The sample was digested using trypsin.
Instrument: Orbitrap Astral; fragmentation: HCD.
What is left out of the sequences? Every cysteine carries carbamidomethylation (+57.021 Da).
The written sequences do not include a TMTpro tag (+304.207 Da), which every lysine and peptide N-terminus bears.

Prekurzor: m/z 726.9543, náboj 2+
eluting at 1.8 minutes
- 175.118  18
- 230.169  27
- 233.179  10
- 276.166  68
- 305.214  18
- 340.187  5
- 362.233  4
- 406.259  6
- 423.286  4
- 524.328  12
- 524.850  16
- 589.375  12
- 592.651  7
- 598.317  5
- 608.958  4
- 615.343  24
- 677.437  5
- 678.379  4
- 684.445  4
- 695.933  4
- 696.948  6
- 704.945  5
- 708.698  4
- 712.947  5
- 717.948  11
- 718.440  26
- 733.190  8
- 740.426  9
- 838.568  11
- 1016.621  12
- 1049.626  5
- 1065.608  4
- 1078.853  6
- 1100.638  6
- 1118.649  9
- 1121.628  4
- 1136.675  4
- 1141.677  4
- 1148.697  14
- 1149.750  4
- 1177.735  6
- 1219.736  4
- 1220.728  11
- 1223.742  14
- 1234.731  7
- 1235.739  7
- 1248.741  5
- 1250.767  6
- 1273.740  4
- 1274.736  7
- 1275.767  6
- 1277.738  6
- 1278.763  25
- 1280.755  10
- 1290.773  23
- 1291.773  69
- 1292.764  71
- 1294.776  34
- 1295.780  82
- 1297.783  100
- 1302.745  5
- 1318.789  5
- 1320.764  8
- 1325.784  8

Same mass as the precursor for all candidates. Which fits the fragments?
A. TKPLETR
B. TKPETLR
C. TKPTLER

Answer: A, TKPLETR. Matched b and y ions per candidate: 9 for A, 5 for B and 6 for C.

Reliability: 95%
Identified fragments:
m/z 175.118: y1
m/z 276.166: y2
m/z 615.343: y5
m/z 524.328: y6(2+)
m/z 406.259: b1
m/z 838.568: b2
m/z 524.850: b4(2+)
m/z 1177.735: b5
m/z 589.375: b5(2+)
m/z 598.317: y5-NH3
m/z 1149.750: a5
m/z 717.948: prec-H2O(2+)
m/z 718.440: prec-NH3(2+)
m/z 340.187: internal PLE
m/z 305.214: intact tag